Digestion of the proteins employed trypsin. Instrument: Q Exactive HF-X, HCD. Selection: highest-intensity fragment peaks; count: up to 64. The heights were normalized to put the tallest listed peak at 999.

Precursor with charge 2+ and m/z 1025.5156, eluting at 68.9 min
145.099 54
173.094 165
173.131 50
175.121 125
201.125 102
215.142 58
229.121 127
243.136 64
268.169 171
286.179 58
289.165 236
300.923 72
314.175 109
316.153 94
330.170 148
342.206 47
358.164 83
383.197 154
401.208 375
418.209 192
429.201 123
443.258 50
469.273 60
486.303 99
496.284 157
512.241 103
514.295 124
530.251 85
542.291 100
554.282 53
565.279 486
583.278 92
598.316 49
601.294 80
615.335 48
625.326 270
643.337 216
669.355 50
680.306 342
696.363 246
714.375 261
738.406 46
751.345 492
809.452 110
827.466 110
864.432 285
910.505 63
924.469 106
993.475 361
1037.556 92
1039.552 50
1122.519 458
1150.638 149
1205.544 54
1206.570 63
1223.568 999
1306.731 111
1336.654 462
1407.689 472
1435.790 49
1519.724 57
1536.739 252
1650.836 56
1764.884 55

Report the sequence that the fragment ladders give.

The precursor m/z of 1025.5156 at charge 2+ translates to a neutral mass of 2049.017 Da.

From the C-terminus, the y series, with water plus one proton (19.018) as its origin:
y1 175.121: +156.103 = R
y2 289.165: +114.044 = N
y3 418.209: +129.044 = E
y4 565.279: +147.070 = F
y5 680.306: +115.027 = D
y6 751.345: +71.039 = A
y7 864.432: +113.087 = L/I
y8 993.475: +129.043 = E
y9 1122.519: +129.044 = E
y10 1223.568: +101.049 = T
y11 1336.654: +113.086 = L/I
y12 1407.689: +71.035 = A
y13 1536.739: +129.050 = E
Last y ion to whole peptide (MH+): 513.28 = a stretch of undetermined residues

b series read N-terminus first; origin at a proton (1.007):
b2 173.094: +172.087 = a gap consistent with A + T
b3 286.179: +113.085 = L/I
b4 401.208: +115.029 = D
b5 514.295: +113.087 = L/I
b6 643.337: +129.042 = E
b7 714.375: +71.038 = A
b8 827.466: +113.091 = L/I

Together the steps give {172.087}LDLEALTEELADFENR, with each open stretch written as its mass. Mass does not tell L from I, so L stands for either.

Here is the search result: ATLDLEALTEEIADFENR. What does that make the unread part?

AT accounts for the 172.087 gap (calc. 172.085).
The whole peptide comes to 2048.990 Da, against 2049.017 measured.

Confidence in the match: 99%
Labelled peaks: a2 (145.099), b2 (173.094), y1 (175.121), int TL (215.142), int LD (229.121), int LE (243.136), b3-H2O (268.169), b3 (286.179), y2 (289.165), int LEA (314.175), int TLD (330.170), int LDL (342.206), int DLE (358.164), b4-H2O (383.197), b4 (401.208), y3 (418.209), int DLEA (429.201), int TLDL (443.258), b5-H2O (496.284), b5 (514.295), y4 (565.279), b6-H2O (625.326), b6 (643.337), y5 (680.306), b7-H2O (696.363), b7 (714.375), y6 (751.345), b8-H2O (809.452), b8 (827.466), y7 (864.432), b9-H2O (910.505), y8 (993.475), b10-H2O (1039.552), y9 (1122.519), y10 (1223.568), y11 (1336.654), y12 (1407.689), y13 (1536.739)
Probably mixed in: TVDLDAEGVILTFDMAAIR (2+), giving b2 (201.125), b3 (316.153), y8 (924.469), y9 (1037.556), y10 (1150.638), y12 (1306.731)